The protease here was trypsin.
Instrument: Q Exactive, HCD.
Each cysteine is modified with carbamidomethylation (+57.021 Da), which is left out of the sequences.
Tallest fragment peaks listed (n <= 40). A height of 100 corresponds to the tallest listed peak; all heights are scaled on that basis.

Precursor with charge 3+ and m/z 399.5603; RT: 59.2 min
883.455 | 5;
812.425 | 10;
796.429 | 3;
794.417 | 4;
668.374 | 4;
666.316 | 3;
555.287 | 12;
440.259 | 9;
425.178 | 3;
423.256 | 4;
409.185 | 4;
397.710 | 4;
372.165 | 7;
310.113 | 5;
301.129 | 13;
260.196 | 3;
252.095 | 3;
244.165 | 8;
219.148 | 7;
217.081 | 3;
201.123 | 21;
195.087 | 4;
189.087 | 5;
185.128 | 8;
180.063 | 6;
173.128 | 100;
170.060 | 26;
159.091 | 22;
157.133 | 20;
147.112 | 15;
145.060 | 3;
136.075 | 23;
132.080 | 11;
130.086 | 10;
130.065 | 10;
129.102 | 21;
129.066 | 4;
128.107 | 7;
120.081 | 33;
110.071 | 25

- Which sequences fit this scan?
  1) SLLAGSLDGHVK - firm, 99%

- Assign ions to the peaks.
  a2 173.13
Imm-H 110.07
b2 201.12
y1-H2O 129.10
internal LA-CO 157.13
y1 147.11
y5 555.29
y1-NH3 130.09
y8 812.43
y4 440.26
internal LA 185.13
internal DGH 310.11
y9 883.46
internal AG 129.07
y8-H2O 794.42
internal GH 195.09
y6 668.37
internal DGHV 409.19
y8-H2O++ 397.71
b9-H2O 796.43
internal GS 145.06